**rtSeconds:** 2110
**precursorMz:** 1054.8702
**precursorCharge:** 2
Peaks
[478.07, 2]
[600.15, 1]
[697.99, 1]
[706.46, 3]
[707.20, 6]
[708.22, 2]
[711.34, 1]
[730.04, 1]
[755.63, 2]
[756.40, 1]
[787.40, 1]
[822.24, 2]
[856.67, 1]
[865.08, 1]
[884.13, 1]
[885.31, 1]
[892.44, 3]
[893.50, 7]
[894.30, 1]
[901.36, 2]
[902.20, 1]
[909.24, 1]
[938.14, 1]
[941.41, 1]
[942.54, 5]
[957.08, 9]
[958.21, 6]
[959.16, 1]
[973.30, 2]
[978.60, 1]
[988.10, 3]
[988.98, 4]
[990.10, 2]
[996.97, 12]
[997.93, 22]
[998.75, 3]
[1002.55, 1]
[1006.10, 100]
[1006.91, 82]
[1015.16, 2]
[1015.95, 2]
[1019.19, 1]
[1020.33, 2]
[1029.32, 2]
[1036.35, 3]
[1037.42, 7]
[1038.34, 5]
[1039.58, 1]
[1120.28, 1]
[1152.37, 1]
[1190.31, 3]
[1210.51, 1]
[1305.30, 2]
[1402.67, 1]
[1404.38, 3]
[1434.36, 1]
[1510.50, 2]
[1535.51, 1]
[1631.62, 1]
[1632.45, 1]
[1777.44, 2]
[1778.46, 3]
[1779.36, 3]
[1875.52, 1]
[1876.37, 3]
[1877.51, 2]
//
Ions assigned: 707.20 y6+; 822.24 y7+; 988.98 y8+; 942.54 y16++; 957.08 b9+; 893.50 y16-H3PO4++; 1777.44 b16-H3PO4+; 1006.10 prec-H3PO4++; 708.22 y6+ isotope; 958.21 b9+ isotope; 990.10 y8+ isotope
Best match: (pyro)-QNGSNDSDRYS(ph)DNDEDSK
Conf.: moderate, 75%
Lower-ranked matches: (pyro)-QNGSNDS(ph)DRYSDNDEDSK (very low, 20%)
Positional isomers that this scan does not fully resolve.
Source protein: Lamina-associated polypeptide 2, isoforms beta/delta/epsilon/gamma (Tmpo, Q61029) | Taxon: Mus musculus | Precursor neutral mass: 2107.726 Da

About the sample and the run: Organism of origin: Mus musculus. Experimental condition: material: hippocampus; time: 9 months of age; extract: TiO2-enriched phosphopeptides. Peptides were produced with trypsin as the protease. Fragmentation was carried out by CID, with LTQ Orbitrap Elite as the instrument. Fragment masses are of low resolution, good to about 0.5 m/z.